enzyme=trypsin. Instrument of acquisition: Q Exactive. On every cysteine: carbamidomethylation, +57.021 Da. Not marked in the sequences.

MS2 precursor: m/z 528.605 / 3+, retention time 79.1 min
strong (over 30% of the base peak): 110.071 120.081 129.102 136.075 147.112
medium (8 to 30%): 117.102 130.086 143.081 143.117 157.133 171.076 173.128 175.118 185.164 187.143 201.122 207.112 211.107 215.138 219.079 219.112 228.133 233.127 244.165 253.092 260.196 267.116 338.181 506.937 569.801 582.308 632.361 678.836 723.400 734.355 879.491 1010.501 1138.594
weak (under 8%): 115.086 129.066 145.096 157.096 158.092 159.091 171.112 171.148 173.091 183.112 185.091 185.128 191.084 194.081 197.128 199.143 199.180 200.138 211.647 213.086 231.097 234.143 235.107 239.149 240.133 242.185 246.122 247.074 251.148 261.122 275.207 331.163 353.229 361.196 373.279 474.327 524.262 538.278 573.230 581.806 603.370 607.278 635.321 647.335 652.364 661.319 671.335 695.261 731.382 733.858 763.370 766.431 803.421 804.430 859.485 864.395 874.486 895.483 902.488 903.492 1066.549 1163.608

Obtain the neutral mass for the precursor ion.
The expression (m/z − 1.00728) × 3 evaluates to 1582.793 Da.

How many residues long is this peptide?
13 residues long.

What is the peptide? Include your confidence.
VQSMKDEYETLLK, 0.99

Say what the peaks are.
129.10 [y(1)-H2O], 130.09 [y(1)-NH3], 136.08 [immonium Y], 147.11 [y(1)], 187.14 [y(3) 2+], 200.14 [a(2)], 211.11 [b(2)-NH3], 228.13 [b(2)], 242.19 [y(2)-H2O], 260.20 [y(2)], 373.28 [y(3)], 474.33 [y(4)], 569.80 [y(9) 2+], 603.37 [y(5)], 635.32 [y(10) 2+], 678.84 [y(11) 2+], 733.86 [y(12)-H2O 2+], 734.36 [y(12)-NH3 2+], 766.43 [y(6)], 1010.50 [y(8)], 1138.59 [y(9)]

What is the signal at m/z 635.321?
At m/z 635.321 the ion is y(10) 2+, which denotes the last 10 residues (MKDEYETLLK), charge 2+.